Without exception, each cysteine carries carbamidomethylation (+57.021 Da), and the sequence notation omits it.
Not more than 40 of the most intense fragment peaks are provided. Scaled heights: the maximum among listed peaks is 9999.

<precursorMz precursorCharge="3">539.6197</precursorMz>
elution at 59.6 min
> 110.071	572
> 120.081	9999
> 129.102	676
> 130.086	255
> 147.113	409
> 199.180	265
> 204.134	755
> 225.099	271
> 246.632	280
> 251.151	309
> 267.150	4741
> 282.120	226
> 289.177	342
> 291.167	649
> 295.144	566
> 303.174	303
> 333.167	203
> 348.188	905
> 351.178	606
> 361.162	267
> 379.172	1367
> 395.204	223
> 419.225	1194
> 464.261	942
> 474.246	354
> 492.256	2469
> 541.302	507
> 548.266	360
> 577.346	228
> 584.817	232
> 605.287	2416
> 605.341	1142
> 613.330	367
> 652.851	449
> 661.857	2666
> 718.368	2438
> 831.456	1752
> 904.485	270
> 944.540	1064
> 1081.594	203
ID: FFPGSHLILGEAGSGK 99%
Modified residues: none
Formula: C75H113N19O21
Backbone bonds with an ion: 14 of 15
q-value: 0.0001
Source protein: Uncharacterized protein (GQ588_11020, A0A857DLX4)
Position in protein: 11-26
Precursor neutral mass: 1615.837 Da
Fragment assignments: H immonium = 110.071; F immonium = 120.081; y1-H2O = 129.102; y1-NH3 = 130.086; y1 = 147.113; y2 = 204.134; internal SH = 225.099; internal HL = 251.151; a2 = 267.150; internal GSH = 282.120; y3 = 291.167; b2 = 295.144; y4 = 348.188; y8-NH3(2+) = 351.178; internal PGSH = 379.172; internal GSHL = 395.204; y5 = 419.225; y10-NH3(2+) = 464.261; internal PGSHL = 492.256; y11(2+) = 541.302; y6 = 548.266; y12(2+) = 584.817; y7 = 605.287; internal PGSHLI = 605.341; y13(2+) = 613.330; y14-H2O(2+) = 652.851; y14(2+) = 661.857; y8 = 718.368; y9 = 831.456; y10 = 944.540; y11 = 1081.594

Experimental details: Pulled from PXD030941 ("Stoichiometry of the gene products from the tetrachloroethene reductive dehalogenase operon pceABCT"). Sample origin: Dehalobacter restrictus. Proteins were digested with trypsin. Acquisition: HCD on Orbitrap Exploris 480.